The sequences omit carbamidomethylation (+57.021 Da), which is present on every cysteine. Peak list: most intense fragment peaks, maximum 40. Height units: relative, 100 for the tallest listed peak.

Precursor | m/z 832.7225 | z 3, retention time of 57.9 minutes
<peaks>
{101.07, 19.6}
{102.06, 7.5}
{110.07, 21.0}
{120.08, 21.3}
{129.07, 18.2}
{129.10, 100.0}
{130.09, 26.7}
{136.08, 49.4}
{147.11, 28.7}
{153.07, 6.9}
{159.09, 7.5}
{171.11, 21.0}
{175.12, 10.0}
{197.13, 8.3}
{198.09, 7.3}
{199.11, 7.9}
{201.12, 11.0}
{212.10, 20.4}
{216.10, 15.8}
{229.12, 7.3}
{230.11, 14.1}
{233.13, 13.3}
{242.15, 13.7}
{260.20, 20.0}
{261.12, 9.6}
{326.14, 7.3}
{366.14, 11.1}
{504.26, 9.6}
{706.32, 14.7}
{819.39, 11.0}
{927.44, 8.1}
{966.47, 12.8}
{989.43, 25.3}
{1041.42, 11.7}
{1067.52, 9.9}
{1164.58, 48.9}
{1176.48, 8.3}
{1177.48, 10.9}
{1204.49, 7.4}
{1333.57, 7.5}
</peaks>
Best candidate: GATNPYTEANYKPTFLSDDELK plus a sodium ion in place of a proton (+21.982 Da), site not determined 0.90
Organism: Homo sapiens
Precursor neutral mass: 2495.146 Da
Fragment assignments:
<peaks>
{101.07, 19.6} <a2>
{102.06, 7.5} <imm(E)>
{110.07, 21.0} <?>
{120.08, 21.3} <imm(F)>
{129.07, 18.2} <b2>
{129.10, 100.0} <y1-H2O>
{130.09, 26.7} <y1-NH3>
{136.08, 49.4} <imm(Y)>
{147.11, 28.7} <y1>
{153.07, 6.9} <?>
{159.09, 7.5} <?>
{171.11, 21.0} <internal PT-CO>
{175.12, 10.0} <?>
{197.13, 8.3} <?>
{198.09, 7.3} <internal TN-H2O>
{199.11, 7.9} <internal PT>
{201.12, 11.0} <internal LS>
{212.10, 20.4} <b3-H2O>
{216.10, 15.8} <internal TN>
{229.12, 7.3} <?>
{230.11, 14.1} <b3>
{233.13, 13.3} <internal PY-CO>
{242.15, 13.7} <?>
{260.20, 20.0} <y2>
{261.12, 9.6} <internal PY>
{326.14, 7.3} <b4-H2O>
{366.14, 11.1} <?>
{504.26, 9.6} <y4>
{706.32, 14.7} <y6>
{819.39, 11.0} <?>
{927.44, 8.1} <?>
{966.47, 12.8} <y8>
{989.43, 25.3} <?>
{1041.42, 11.7} <b10>
{1067.52, 9.9} <y9>
{1164.58, 48.9} <y10>
{1176.48, 8.3} <a11>
{1177.48, 10.9} <a11 iso1>
{1204.49, 7.4} <b11>
{1333.57, 7.5} <?>
</peaks>

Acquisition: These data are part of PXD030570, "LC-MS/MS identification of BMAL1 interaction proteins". Sample organism: Homo sapiens. For digestion, trypsin was used. Instrument used: Q Exactive. Fragmentation used: HCD.